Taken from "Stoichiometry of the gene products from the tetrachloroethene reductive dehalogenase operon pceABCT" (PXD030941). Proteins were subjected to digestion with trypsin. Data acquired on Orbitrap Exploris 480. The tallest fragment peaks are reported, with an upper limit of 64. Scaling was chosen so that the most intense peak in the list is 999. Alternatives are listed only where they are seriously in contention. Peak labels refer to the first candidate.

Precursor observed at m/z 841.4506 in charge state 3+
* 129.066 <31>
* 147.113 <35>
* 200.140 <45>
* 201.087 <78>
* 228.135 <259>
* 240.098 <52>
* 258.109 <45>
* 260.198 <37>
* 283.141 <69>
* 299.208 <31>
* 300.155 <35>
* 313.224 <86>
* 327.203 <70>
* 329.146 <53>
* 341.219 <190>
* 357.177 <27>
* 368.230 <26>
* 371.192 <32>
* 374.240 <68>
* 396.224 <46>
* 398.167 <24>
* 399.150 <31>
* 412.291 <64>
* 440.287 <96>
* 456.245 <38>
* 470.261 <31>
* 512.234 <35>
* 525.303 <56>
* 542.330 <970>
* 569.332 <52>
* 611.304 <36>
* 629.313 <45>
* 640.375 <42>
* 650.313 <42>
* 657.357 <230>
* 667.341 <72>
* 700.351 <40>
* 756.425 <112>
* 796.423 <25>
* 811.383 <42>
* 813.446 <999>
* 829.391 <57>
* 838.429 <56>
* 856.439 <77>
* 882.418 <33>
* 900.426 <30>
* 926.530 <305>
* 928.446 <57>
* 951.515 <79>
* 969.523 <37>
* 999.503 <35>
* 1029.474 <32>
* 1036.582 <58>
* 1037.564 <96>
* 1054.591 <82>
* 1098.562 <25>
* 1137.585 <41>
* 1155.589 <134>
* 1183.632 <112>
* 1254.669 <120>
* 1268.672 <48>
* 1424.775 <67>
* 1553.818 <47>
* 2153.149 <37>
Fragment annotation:
- 147.11: y1
- 200.14: a3
- 201.09: internal-EA
- 228.14: b3
- 240.10: internal-EQ-18
- 258.11: internal-EQ
- 260.20: y2
- 283.14: internal-PAN
- 300.16: internal-VEA
- 313.22: a4
- 329.15: internal-AEQ
- 341.22: b4
- 371.19: internal-EQI
- 374.24: y3
- 396.22: internal-PANL
- 398.17: internal-DPAN
- 412.29: a5
- 440.29: b5
- 525.30: y5-17
- 542.33: y5
- 569.33: b6
- 657.36: y6
- 756.43: y7
- 796.42: y8-17
- 813.45: y8
- 838.43: b9-18
- 856.44: b9
- 926.53: y9
- 951.52: b10-18
- 969.52: b10
- 1036.58: y10-18
- 1037.56: y10-17
- 1054.59: y10
- 1098.56: b11
- 1137.59: b12-18
- 1155.59: b12
- 1183.63: y11
- 1254.67: y12
- 1268.67: b13
- 1424.78: y14
- 1553.82: y15
Putative peptide: GGIIVEADTIEGLAEQIGVDPANLK
Estimated probability: 99%
Modified residues: none
Calculated monoisotopic mass: 2521.3275 Da
Precursor error: +1.0 ppm
Share of listed intensity explained: 85%